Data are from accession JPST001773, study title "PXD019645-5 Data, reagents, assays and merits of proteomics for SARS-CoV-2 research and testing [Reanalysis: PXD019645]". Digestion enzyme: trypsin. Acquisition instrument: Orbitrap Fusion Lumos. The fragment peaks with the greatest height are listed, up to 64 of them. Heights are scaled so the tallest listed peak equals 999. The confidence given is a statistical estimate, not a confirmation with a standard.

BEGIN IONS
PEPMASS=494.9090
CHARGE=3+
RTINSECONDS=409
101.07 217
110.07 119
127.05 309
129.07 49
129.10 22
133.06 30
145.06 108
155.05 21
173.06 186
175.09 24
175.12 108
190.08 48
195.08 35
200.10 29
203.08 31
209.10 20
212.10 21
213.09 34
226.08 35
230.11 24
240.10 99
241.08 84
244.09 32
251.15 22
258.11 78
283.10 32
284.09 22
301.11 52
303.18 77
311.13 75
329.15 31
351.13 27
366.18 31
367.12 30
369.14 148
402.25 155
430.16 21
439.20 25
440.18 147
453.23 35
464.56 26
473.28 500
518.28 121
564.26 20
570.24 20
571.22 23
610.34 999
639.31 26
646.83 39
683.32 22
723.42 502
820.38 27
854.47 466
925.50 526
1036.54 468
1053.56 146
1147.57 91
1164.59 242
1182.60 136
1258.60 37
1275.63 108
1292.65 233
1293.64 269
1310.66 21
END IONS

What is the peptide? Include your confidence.
GDQEQAMLHAVQR (prob. 0.99)

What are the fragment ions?
175.12: y1, 303.18: y2, 402.25: y3, 473.28: y4, 610.34: y5, 723.42: y6, 854.47: y7, 925.50: y8, 1053.56: y9, 1182.60: y10, 1310.66: y11, 173.06: b2, 301.11: b3, 430.16: b4, 1036.54: y9-NH3, 1164.59: y10-H2O, 1292.65: y11-H2O, 1293.64: y11-NH3, 646.83: y11-H2O++, 155.05: b2-H2O, 283.10: b3-H2O, 284.09: b3-NH3, 145.06: a2, 175.09: internal-AM-CO, 200.10: internal-QA, 203.08: internal-AM, 209.10: internal-HA, 230.11: internal-QE-CO, 240.10: internal-QE-H2O, 244.09: internal-DQ, 251.15: internal-LH, 258.11: internal-QE, 311.13: internal-EQA-H2O, 329.15: internal-EQA, 453.23: internal-AMLH, 101.07: immonium Q, 110.07: immonium H

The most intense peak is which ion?
Ion y5 is the peak at m/z 610.34: the last 5 residues (HAVQR), charge 1+.

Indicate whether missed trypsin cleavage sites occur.
No, none.

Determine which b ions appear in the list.
b2, b3 and b4.